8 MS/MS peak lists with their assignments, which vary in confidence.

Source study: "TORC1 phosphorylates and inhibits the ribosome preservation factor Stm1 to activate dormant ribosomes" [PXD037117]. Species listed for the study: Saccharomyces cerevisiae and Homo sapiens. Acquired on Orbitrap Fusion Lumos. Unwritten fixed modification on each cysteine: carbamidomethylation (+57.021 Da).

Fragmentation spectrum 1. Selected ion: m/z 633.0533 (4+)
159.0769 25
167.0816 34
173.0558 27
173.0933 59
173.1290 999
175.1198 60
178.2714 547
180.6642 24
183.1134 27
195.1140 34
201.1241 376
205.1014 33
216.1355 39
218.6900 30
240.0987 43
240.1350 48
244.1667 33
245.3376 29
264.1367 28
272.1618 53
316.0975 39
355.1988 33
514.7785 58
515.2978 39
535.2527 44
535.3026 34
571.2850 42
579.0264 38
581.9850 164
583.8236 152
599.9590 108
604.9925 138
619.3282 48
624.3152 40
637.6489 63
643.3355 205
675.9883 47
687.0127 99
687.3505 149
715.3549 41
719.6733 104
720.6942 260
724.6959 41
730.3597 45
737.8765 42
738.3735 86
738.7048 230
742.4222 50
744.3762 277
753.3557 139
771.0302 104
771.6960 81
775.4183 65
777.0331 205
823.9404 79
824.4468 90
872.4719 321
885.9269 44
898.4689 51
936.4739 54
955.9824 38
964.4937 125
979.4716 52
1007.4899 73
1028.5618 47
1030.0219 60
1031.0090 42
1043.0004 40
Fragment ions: none made
Peptide candidates: no confident match

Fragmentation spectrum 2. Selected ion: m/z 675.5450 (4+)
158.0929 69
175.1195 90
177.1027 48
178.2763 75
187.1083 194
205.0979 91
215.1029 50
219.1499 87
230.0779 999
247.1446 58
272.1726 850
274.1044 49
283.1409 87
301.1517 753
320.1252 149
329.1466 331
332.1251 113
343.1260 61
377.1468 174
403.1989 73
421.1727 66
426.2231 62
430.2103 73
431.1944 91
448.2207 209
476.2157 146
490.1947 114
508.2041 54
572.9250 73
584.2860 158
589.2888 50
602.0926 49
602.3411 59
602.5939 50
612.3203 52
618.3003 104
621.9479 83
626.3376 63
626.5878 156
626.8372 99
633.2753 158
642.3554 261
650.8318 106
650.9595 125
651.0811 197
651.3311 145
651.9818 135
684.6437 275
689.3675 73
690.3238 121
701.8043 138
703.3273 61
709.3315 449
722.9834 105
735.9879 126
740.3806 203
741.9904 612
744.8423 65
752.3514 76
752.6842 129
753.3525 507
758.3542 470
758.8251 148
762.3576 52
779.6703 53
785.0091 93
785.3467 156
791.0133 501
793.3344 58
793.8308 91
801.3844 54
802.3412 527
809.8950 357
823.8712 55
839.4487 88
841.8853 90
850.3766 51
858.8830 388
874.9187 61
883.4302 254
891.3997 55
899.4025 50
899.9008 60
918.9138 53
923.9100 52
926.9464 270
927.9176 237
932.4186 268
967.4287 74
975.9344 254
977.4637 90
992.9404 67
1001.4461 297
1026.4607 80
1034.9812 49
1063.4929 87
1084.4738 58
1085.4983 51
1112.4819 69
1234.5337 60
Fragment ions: 158.0929: y1-NH3 | 175.1195: y1 | 177.1027: internal FG-CO | 187.1083: internal DV-CO | 205.0979: internal FG | 215.1029: internal DV | 219.1499: internal VF-CO | 230.0779: b3 | 247.1446: internal VF | 272.1726: y2 | 274.1044: internal GDT | 301.1517: a4 | 320.1252: internal FGD | 329.1466: b4 | 421.1727: internal FGDT | 448.2207: a5 | 476.2157: b5 | 572.9250: y16(3+) | 584.2860: y12-H3PO4(2+) | 621.9479: y17(3+) | 633.2753: y12(2+) | 650.9595: y18(3+) | 684.6437: y19(3+) | 701.8043: y13(2+) | 722.9834: y20(3+) | 741.9904: y21(3+) | 753.3525: y15-H3PO4(2+) | 758.8251: y14(2+) | 791.0133: y22(3+) | 793.3344: y15-H2O(2+) | 793.8308: y15-NH3(2+) | 802.3412: y15(2+) | 809.8950: y16-H3PO4(2+) | 850.3766: y16-NH3(2+) | 858.8830: y16(2+) | 883.4302: y17-H3PO4(2+) | 923.9100: y17-NH3(2+) | 926.9464: y18-H3PO4(2+) | 932.4186: y17(2+) | 967.4287: y18-NH3(2+) | 975.9344: y18(2+) | 1026.4607: y19(2+) | 1034.9812: y20-H3PO4(2+) | 1063.4929: y21-H3PO4(2+) | 1112.4819: y21(2+)
Peptide candidates: {"GGDVFGDTSFLSNHGGSSGSTHRS(ph)PR": "about even", "GGDVFGDTSFLSNHGGS(ph)SGSTHRSPR": "less likely", "GGDVFGDTSFLSNHGGSS(ph)GSTHRSPR": "less likely"}

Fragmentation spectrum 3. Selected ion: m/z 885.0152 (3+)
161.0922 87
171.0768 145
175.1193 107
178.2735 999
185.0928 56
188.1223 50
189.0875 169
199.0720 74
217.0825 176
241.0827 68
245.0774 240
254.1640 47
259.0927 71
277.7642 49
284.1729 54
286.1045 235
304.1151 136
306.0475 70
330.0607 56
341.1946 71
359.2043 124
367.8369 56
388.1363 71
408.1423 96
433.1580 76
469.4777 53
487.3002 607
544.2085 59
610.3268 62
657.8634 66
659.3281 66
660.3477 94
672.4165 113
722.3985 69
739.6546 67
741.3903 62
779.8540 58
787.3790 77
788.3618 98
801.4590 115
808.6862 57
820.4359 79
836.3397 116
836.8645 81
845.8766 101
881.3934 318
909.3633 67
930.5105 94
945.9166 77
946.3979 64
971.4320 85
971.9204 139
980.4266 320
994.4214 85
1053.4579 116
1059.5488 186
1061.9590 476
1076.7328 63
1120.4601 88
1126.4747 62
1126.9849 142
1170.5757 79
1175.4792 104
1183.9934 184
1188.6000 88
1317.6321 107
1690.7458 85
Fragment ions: 161.0922: a2 | 171.0768: b2-H2O | 185.0928: internal PS | 189.0875: b2 | 199.0720: internal TD-H2O | 217.0825: internal TD | 241.0827: internal EE-H2O | 245.0774: internal DE | 259.0927: internal EE | 286.1045: b3-H2O | 304.1151: b3 | 341.1946: internal PSR | 388.1363: internal EEE | 408.1423: internal DEY | 433.1580: b4 | 487.3002: y4 | 672.4165: y6 | 779.8540: y13-NH3(2+) | 788.3618: y13(2+) | 801.4590: y7 | 836.8645: y14-H2O(2+) | 845.8766: y14(2+) | 881.3934: y15(2+) | 930.5105: y8 | 945.9166: y16(2+) | 980.4266: y17-H3PO4(2+) | 1059.5488: y9 | 1061.9590: y18-H3PO4(2+) | 1126.4747: y19-H3PO4(2+) | 1126.9849: y19-H3PO4(2+) iso1 | 1170.5757: y10-H2O | 1175.4792: y19(2+) | 1183.9934: y20-H3PO4(2+) | 1188.6000: y10 | 1317.6321: y11 | 1690.7458: y14
Peptide candidates: {"STDEYS(ph)EADEEEEEEEGKPSRK": "almost certain"}
Chemical formula: C103H158N27O53P

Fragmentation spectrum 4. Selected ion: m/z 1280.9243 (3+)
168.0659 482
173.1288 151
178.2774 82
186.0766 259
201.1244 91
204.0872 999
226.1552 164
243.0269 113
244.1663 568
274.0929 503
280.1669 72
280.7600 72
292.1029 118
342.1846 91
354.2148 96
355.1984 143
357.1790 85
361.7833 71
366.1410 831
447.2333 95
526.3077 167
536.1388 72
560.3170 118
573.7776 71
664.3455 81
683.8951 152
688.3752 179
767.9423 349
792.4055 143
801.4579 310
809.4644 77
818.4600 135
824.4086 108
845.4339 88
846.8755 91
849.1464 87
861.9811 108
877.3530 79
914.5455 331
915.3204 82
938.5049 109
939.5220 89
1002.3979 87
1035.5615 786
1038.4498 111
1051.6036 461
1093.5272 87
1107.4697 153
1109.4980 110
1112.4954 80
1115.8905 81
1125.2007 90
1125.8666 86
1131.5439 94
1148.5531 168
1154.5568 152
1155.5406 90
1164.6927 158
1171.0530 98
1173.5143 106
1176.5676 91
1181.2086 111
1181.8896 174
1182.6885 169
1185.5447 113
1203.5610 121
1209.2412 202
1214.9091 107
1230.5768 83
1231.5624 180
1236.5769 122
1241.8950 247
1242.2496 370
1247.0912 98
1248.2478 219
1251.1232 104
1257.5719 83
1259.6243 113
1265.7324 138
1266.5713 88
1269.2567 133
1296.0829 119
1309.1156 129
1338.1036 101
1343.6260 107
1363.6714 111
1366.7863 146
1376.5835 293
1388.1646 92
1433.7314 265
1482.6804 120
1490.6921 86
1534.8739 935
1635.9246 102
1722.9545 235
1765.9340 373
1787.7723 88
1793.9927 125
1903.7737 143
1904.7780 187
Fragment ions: none made
Peptide candidates: no peptide assigned

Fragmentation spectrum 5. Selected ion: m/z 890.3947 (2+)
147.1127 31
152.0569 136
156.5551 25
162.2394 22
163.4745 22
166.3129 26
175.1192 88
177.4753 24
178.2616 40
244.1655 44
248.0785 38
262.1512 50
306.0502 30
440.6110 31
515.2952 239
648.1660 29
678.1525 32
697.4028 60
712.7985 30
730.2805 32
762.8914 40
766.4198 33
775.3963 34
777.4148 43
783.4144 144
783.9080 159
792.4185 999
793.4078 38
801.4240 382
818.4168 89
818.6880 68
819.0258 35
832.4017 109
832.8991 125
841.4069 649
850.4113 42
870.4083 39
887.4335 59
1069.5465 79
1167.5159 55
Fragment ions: none made
Peptide candidates: no confident match

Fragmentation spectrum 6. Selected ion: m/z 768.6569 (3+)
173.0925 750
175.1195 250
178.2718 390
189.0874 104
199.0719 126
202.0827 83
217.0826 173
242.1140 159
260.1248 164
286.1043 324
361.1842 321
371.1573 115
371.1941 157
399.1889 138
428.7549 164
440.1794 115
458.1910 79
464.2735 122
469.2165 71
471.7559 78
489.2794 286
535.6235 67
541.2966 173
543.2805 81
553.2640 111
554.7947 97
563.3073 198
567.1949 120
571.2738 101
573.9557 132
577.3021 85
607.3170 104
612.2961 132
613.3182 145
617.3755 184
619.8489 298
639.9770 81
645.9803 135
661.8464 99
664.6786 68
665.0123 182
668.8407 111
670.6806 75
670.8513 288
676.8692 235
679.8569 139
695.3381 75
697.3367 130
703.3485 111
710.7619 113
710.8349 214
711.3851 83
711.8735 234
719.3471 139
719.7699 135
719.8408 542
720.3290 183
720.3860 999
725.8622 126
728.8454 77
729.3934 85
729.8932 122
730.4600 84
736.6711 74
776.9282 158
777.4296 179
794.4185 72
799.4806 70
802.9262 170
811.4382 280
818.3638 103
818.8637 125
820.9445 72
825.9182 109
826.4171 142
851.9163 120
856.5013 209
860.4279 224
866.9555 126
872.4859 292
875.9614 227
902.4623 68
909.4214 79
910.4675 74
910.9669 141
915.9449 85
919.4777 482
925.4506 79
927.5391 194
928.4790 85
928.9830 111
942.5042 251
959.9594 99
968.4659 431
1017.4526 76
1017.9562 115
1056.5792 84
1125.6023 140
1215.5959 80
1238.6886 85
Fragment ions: 173.0925: b2 | 175.1195: y1 | 242.1140: b3-H2O | 260.1248: b3 | 361.1842: y3 | 371.1573: b4-H2O | 428.7549: y8-H3PO4(2+) | 458.1910: b5-H3PO4 | 464.2735: y9-H3PO4(2+) | 489.2794: y4 | 571.2738: b6-H3PO4 | 612.2961: y11-H3PO4(2+) | 617.3755: y5 | 668.8407: y12-H3PO4(2+) | 725.8622: y13-H3PO4(2+) | 730.4600: y6 | 799.4806: y7-H3PO4 | 818.3638: y14(2+) | 818.8637: y14(2+) iso1 | 825.9182: y15-H3PO4(2+) | 826.4171: y15-H3PO4(2+) iso1 | 856.5013: y8-H3PO4 | 909.4214: y16-H3PO4(2+) | 927.5391: y9-H3PO4 | 1017.4526: y18-H3PO4(2+) | 1017.9562: y18-H3PO4(2+) iso1 | 1056.5792: y10-H3PO4
Peptide candidates: {"TASES(ph)ISNLS(ph)EAGS(ph)IKKGER": "highly likely"}
Chemical formula: C84H149N26O43P3

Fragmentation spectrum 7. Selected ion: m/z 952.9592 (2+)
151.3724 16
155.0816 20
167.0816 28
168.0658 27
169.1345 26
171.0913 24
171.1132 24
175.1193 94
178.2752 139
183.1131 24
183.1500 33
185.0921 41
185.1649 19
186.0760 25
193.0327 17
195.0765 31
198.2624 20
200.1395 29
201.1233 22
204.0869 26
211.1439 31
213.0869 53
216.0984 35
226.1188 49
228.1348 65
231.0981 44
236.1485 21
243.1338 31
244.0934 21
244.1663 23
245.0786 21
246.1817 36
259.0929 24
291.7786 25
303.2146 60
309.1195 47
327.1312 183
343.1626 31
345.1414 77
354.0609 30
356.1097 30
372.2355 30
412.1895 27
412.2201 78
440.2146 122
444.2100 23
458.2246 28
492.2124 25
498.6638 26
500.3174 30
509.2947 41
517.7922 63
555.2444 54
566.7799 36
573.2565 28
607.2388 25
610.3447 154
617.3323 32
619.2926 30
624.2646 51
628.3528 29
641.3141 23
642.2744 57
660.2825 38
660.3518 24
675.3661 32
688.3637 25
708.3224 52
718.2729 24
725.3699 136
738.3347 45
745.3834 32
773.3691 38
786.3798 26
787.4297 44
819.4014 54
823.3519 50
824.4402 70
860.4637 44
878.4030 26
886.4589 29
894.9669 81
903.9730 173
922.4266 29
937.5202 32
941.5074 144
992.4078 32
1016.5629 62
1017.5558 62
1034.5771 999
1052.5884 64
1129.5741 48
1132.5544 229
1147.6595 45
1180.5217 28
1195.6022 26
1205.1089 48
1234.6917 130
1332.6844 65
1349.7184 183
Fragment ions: 175.1193: y1 | 183.1131: internal SL-H2O | 183.1500: internal LP-CO | 200.1395: internal NL-CO | 201.1233: internal SL | 211.1439: internal LP | 213.0869: b2-H2O | 216.0984: internal TN | 228.1348: internal NL | 231.0981: b2 | 303.2146: y2 | 327.1312: b3-H2O | 343.1626: internal NLD | 345.1414: b3 | 372.2355: y3-H3PO4 | 440.2146: b4-H2O | 444.2100: internal TNLD | 458.2246: b4 | 509.2947: y4-H3PO4 | 517.7922: y9-H3PO4(2+) | 555.2444: b5-H2O | 566.7799: y9(2+) | 573.2565: b5 | 610.3447: y5-H3PO4 | 642.2744: b6-H2O | 660.2825: b6 | 675.3661: y12-H3PO4(2+) | 708.3224: y5 | 725.3699: y6-H3PO4 | 745.3834: a7 | 773.3691: b7 | 823.3519: y6 | 824.4402: y7-H3PO4 | 903.9730: precursor-H3PO4(2+) | 922.4266: y7 | 937.5202: y8-H3PO4 | 1034.5771: y9-H3PO4 | 1132.5544: y9 | 1147.6595: y10-H3PO4 | 1234.6917: y11-H3PO4 | 1332.6844: y11 | 1349.7184: y12-H3PO4
Peptide candidates: {"ETNLDSLPLVDTHS(ph)KR": "almost certain"}
Chemical formula: C77H130N23O31P

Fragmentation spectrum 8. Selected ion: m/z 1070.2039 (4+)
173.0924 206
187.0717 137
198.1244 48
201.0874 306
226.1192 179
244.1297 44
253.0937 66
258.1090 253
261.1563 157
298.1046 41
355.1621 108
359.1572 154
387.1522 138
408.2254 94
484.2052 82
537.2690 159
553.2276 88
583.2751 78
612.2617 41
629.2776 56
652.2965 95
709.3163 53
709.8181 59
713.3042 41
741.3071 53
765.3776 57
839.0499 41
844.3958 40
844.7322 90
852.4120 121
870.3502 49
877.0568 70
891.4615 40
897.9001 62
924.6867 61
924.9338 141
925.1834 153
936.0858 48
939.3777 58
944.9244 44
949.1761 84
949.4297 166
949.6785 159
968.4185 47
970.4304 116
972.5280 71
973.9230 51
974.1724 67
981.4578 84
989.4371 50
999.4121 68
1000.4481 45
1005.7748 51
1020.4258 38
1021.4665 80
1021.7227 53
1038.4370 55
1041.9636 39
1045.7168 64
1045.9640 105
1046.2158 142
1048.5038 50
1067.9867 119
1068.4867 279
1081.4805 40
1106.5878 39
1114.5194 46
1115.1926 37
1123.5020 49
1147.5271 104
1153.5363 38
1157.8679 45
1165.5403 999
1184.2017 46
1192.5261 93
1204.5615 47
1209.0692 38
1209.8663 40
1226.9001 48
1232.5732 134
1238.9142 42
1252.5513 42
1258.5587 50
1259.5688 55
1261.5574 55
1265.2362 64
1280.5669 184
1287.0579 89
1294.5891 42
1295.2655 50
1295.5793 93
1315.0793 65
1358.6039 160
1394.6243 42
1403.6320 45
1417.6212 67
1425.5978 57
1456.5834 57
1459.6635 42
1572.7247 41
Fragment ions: 173.0924: a2 | 187.0717: internal EG | 198.1244: internal PQ-CO | 201.0874: b2 | 226.1192: internal PQ | 244.1297: y2-NH3 | 253.0937: internal HD | 258.1090: b3 | 261.1563: y2 | 355.1621: internal EPQ | 359.1572: a4 | 387.1522: b4 | 408.2254: y3 | 484.2052: b5 | 537.2690: y4 | 583.2751: y10(2+) | 612.2617: b6 | 629.2776: internal PSESID | 652.2965: y5 | 709.3163: y12(2+) | 709.8181: y12(2+) iso1 | 713.3042: a7 | 741.3071: b7 | 765.3776: y6 | 852.4120: y7 | 870.3502: b8 | 897.9001: y15(2+) | 968.4185: y24(3+) | 981.4578: y8 | 1038.4370: b26(3+) | 1045.7168: precursor-H3PO4(4+) | 1045.9640: precursor-H3PO4(4+) iso1 | 1046.2158: precursor-H3PO4(4+) iso2 | 1067.9867: y18(2+) | 1068.4867: y9 | 1123.5020: y19-H2O(2+) | 1147.5271: y10-H2O | 1165.5403: y10 | 1252.5513: y21-NH3(2+) | 1280.5669: y11 | 1295.5793: y22-H3PO4(2+) | 1417.6212: y12 | 1572.7247: y26(2+)
Peptide candidates: {"AEGEPQEES(ph)PLKSKS(ph)QEEPKDTFEHDPSESIDEFNK": "more likely than not", "AEGEPQEES(ph)PLKS(ph)KSQEEPKDTFEHDPSESIDEFNK": "less likely"}